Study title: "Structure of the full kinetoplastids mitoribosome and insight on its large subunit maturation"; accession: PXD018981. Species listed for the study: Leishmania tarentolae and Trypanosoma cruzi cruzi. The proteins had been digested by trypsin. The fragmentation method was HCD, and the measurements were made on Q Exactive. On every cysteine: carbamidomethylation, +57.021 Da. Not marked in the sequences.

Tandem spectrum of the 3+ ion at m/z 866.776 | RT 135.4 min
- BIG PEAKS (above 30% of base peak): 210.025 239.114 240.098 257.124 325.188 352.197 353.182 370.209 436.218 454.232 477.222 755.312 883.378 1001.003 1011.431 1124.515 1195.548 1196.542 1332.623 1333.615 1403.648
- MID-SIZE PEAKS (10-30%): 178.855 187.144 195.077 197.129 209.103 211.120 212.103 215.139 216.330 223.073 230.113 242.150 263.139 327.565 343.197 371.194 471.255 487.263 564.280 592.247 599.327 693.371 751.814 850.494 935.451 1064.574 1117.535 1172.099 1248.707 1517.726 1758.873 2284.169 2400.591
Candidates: {"QQLTQLQLELAHALQQYDAACR": "confident"}
Mods: only the fixed ones; Chemical formula: C111H180N34O36S; Share of listed intensity explained: 74%; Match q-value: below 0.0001; Protein: Pre-mRNA-processing factor 19 (LtaPh_2726100, A0A640KLK2); Position in protein: 97-118; Taxon: Leishmania tarentolae; Order taken from the database: Q5-Q7, L8-L10, A19-R22
Fragment annotation: 187.144 is int LT-CO | 197.129 is int LT-H2O | 209.103 is int AH | 212.103 is int TQ-H2O | 215.139 is int LT | 230.113 is int TQ | 239.114 is y(4)++ | 240.098 is b(2)-NH3 | 242.150 is int QL | 257.124 is b(2) | 325.188 is int QLT-H2O | 343.197 is int QLT | 352.197 is b(3)-H2O | 353.182 is b(3)-NH3 | 370.209 is b(3) | 371.194 is int QLE | 454.232 is b(4)-NH3 | 471.255 is b(4) | 477.222 is y(4) | 592.247 is y(5) | 693.371 is b(12)-H2O++ | 755.312 is y(6) | 883.378 is y(7) | 935.451 is y(16)-NH3++ | 1011.431 is y(8) | 1064.574 is b(9)-H2O | 1124.515 is y(9) | 1195.548 is y(10) | 1196.542 is y(10) isotope | 1248.707 is b(11)-H2O | 1332.623 is y(11) | 1333.615 is y(11) isotope | 1403.648 is y(12) | 1758.873 is y(15)